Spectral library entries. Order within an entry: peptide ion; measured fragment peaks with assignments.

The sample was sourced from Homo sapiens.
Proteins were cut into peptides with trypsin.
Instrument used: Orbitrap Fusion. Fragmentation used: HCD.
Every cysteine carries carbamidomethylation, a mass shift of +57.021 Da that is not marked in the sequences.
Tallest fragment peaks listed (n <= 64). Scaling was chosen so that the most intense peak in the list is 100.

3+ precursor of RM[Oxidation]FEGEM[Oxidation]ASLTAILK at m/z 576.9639
120.081(23.7) = imm(F)
129.103(36.4) = y1-H2O
130.087(10.6) = y1-NH3
136.076(100.0)
143.118(37.4)
147.113(19.5) = y1
159.092(6.4)
171.113(6.6)
175.120(14.1)
178.087(6.9)
195.090(6.7)
198.089(5.4)
201.124(5.9)
216.099(6.3)
223.108(24.1)
235.108(7.0)
251.104(14.5)
260.199(10.6) = y2
261.152(11.4)
294.182(13.1)
303.216(6.9)
303.697(16.2)
322.185(11.0)
333.178(5.5)
334.109(6.2) = internal-GEM[Oxidation]
355.072(6.5)
393.252(5.8)
407.252(8.0)
436.194(5.8)
444.245(5.8)
451.217(7.3) = b3
457.181(6.2) = b7++
464.185(6.9)
502.751(11.3)
511.760(7.2)
521.300(14.5)
545.369(14.5) = y5
555.629(9.9) = prec-CH4SO+++
556.312(5.5)
559.288(5.7)
580.255(13.7) = b4
582.257(5.3)
623.335(10.1)
627.248(8.9)
637.260(9.3)
643.356(32.2)
646.344(6.8)
657.362(12.2)
658.455(14.5) = y6
692.370(5.8)
702.325(14.1) = b6-CH4SO
740.339(6.3)
745.486(25.8) = y7
758.379(7.9)
766.320(36.4) = b6
772.393(21.2)
807.380(7.7)
809.394(5.5)
816.522(20.8) = y8
903.430(36.0)
913.356(7.5) = b7
973.509(6.8)
990.460(40.8)
1004.508(7.1)
Estimated confidence: 0.99

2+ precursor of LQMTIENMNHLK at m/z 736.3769
110.072(30.3) = imm(H)
129.103(92.1) = y1-H2O
130.087(8.5) = y1-NH3
131.119(45.5)
136.076(16.4)
147.113(13.8) = y1
175.119(8.5)
185.165(13.7)
199.181(7.8)
200.104(13.9)
208.098(9.0)
213.160(15.5)
214.158(7.3) = a2
225.124(22.5) = b2-NH3
230.114(9.2)
233.097(7.2) = internal-MT
242.151(100.0) = b2
251.151(15.5) = internal-HL
260.198(7.3) = y2
294.149(6.5)
323.138(14.5)
340.162(14.0)
341.147(29.5)
358.174(24.8)
364.237(6.6)
373.191(10.3) = b3
397.257(11.9) = y3
440.288(12.6)
453.248(13.2)
454.232(13.1)
471.259(12.3)
504.287(35.6)
511.303(7.6) = y4
579.318(8.7)
579.828(8.9)
620.360(6.8)
637.350(6.4)
670.826(8.5) = y11-H2O++
671.322(13.9) = y11-NH3++
672.370(6.9)
673.328(9.4)
690.403(6.9)
692.397(6.9)
705.407(12.7)
719.372(15.8)
739.335(13.2)
756.383(18.2) = y6
868.404(10.5) = y7-NH3
885.426(35.1) = y7
970.536(13.0)
971.414(6.9)
998.511(33.2) = y8
1019.591(10.4)
1021.586(9.1)
1084.494(9.0)
1085.501(9.1)
1099.557(37.4) = y9
1111.620(30.1)
1158.650(9.3)
1175.623(31.0)
1212.586(9.6) = y10-H2O
1213.580(16.1) = y10-NH3
1230.600(62.1) = y10
1245.668(6.9)
Estimated confidence: 0.99

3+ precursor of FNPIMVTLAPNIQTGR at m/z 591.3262
129.103(8.0)
136.076(11.3)
143.119(12.6)
147.113(7.5)
157.134(5.6)
159.092(22.1)
170.061(10.6)
173.129(26.3)
175.120(12.4) = y1
183.150(8.2)
185.129(6.6)
187.145(7.6)
199.181(6.1)
201.124(7.7)
211.145(8.9)
212.104(14.8)
215.139(7.1)
217.099(7.4)
233.166(9.6)
261.162(6.3)
262.120(12.5) = b2
284.104(9.0)
325.189(8.4) = internal-NPI
333.192(6.5) = y3
342.185(7.5) = internal-PIM
349.187(12.0)
382.210(11.0)
384.706(6.1) = y7-NH3++
393.217(28.9) = y7++
441.260(5.7)
461.250(15.3) = y4
462.269(12.2)
472.258(5.6) = b4
498.341(8.0)
517.310(6.5)
524.293(6.8)
572.311(9.2)
574.340(12.0) = y5
586.305(15.2)
609.338(6.9)
611.430(8.8)
648.341(5.4)
666.361(20.6)
688.374(18.7) = y6
702.366(7.7) = b6
726.454(16.6)
733.388(6.5)
744.893(9.9)
751.443(6.2)
763.412(16.8)
764.425(5.6)
768.401(8.2) = y7-NH3
785.428(100.0) = y7
803.412(6.8) = b7
839.548(9.3)
856.468(16.8) = y8
865.498(6.7)
866.470(28.8)
880.453(15.5)
969.547(6.6) = y9
994.498(10.8)
997.612(12.3)
1013.536(13.8)
1070.602(5.8) = y10
Estimated confidence: 0.99

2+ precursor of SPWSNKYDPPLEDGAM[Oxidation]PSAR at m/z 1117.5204
157.097(2.6) = a2
159.092(4.8) = imm(W)
175.119(3.4) = y1
185.093(3.5) = b2
224.104(2.2)
371.175(5.5) = b3
430.242(7.7) = y4
458.206(4.3) = b4
521.240(2.5) = internal-NKYD
554.237(5.7) = b5-H2O
555.229(2.3) = b5-NH3
572.246(5.7) = b5
608.272(6.6)
641.339(10.1) = y7-CH4SO
683.317(2.8) = b6-NH3
700.348(10.6) = b6
705.337(18.4) = y7
756.367(2.6) = y8-CH4SO
768.432(2.5)
794.355(6.5)
820.361(5.1) = y8
821.376(2.3)
822.359(2.8)
830.369(2.7)
840.366(4.0)
845.398(8.3) = b7-H2O
858.375(2.5)
863.409(12.3) = b7
932.434(3.5) = y17++
942.388(2.1)
943.416(2.9)
949.417(2.2) = y9
960.424(10.2) = b8-H2O
961.413(12.3) = b8-NH3
978.434(80.1) = b8
993.472(2.7) = y18-CH4SO++
1025.473(2.8) = y18++
1025.976(3.9) = y18++ isotope
1027.439(3.0)
1076.515(6.6)
1085.521(31.3) = prec-CH4SO++
1095.544(3.7) = y11-CH4SO
1099.526(7.2)
1100.005(3.0)
1100.507(6.1)
1108.515(6.9) = prec-H2O++
1108.999(14.2) = prec-NH3++
1159.545(4.6) = y11
1174.591(2.6)
1175.580(2.3)
1192.601(67.0) = y12-CH4SO
1238.589(4.4) = y12-H2O
1256.599(100.0) = y12
1307.630(8.5) = y13-CH4SO
1371.631(12.0) = y13
1470.681(7.5)
1472.667(2.2)
1529.691(6.3) = b13
1534.699(10.2) = y14
1535.684(7.0)
1663.796(2.6)
1776.839(2.4) = y16
1799.881(2.4)
1863.868(2.8) = y17
Estimated confidence: 0.99